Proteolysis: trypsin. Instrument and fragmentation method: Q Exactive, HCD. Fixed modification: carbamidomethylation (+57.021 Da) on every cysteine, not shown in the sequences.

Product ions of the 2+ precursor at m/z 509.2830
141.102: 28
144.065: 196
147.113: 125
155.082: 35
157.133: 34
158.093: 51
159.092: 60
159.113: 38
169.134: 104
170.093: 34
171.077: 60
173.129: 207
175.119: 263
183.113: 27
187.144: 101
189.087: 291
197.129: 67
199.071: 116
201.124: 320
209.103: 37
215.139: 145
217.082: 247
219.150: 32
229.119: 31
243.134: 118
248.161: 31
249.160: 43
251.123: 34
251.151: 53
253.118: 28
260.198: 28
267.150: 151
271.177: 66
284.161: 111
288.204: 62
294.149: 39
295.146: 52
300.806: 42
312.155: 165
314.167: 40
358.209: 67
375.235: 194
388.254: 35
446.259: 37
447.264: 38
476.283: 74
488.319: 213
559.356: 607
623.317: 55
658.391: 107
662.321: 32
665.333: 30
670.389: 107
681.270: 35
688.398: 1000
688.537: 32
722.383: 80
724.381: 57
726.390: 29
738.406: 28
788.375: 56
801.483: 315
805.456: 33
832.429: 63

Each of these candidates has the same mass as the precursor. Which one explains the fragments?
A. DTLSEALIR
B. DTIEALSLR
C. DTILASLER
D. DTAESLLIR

B, sequence DTIEALSLR. How many b and y ions match? 5 for A, 8 for B, 4 for C and 4 for D.

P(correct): 0.99
Peak identities:
ion	m/z
y1-17	158.09
internal LS-28	173.13
y1	175.12
internal LS-18	183.11
internal TI-28	187.14
a2	189.09
internal TI-18	197.13
b2-18	199.07
internal LS	201.12
internal TI	215.14
b2	217.08
internal IE	243.13
y2-17	271.18
y2	288.20
b3-18	312.16
y3-17	358.21
y3	375.24
y4	488.32
y5	559.36
y6-18	670.39
y6	688.40
y7	801.48